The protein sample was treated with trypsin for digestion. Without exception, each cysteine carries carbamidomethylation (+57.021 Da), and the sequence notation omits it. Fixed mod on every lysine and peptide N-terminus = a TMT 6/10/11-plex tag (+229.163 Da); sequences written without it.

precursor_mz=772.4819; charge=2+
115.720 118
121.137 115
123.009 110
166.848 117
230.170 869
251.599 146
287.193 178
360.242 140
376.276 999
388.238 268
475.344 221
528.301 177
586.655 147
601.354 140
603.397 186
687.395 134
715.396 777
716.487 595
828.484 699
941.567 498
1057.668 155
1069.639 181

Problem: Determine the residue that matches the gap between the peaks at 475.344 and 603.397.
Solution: Gap 128.053: glutamine (Q), residue mass 128.059.

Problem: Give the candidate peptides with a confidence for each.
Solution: GTVNNIIQVK
Posterior probability: 0.99

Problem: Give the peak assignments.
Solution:
- cleaved tag, 230.17
- b1+, 287.19
- a2+, 360.24
- y1+, 376.28
- b2+, 388.24
- y2+, 475.34
- b4+, 601.35
- y3+, 603.40
- b5+, 715.40
- y4+, 716.49
- b6+, 828.48
- b7+, 941.57
- y7+, 1057.67
- b8+, 1069.64

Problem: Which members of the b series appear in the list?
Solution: b1, b2, b4, b5, b6, b7 and b8.

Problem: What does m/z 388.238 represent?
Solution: What appears at m/z 388.238 is b2+, namely the first 2 residues (GT), charge 1+.

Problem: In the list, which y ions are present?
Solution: y1, y2, y3, y4 and y7.

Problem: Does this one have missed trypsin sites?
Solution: Missed cleavages: none.